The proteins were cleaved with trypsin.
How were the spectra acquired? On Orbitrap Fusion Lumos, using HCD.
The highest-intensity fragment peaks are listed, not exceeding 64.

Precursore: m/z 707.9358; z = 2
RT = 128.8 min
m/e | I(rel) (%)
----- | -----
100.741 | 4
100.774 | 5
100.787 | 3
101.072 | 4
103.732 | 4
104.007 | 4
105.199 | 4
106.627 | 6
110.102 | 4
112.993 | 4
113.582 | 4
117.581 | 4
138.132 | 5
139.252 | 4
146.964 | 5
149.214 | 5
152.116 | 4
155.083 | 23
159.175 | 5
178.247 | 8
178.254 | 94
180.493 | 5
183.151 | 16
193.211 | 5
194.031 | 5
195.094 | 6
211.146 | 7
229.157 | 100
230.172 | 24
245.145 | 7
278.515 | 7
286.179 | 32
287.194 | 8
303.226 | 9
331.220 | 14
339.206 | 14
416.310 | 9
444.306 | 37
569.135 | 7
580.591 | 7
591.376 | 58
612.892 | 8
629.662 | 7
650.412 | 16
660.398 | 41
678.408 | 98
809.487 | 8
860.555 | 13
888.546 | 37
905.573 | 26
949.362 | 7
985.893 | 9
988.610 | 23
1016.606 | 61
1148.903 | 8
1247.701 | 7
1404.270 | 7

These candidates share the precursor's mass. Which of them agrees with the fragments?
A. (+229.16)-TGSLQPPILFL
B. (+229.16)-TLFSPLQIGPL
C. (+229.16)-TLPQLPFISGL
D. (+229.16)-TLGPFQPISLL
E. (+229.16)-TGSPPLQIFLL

The answer is B.

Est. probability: 0.99
What each peak is: 101.072 (immonium Q) | 155.083 (int(GP)) | 211.146 (y2-18) | 229.157 (y2) | 230.172 (intact tag) | 286.179 (y3) | 303.226 (a1) | 331.220 (b1) | 339.206 (int(PLQ)) | 416.310 (a2) | 444.306 (b2) | 591.376 (b3) | 650.412 (a4) | 660.398 (b4-18) | 678.408 (b4) | 860.555 (a6) | 888.546 (b6) | 988.610 (a7) | 1016.606 (b7)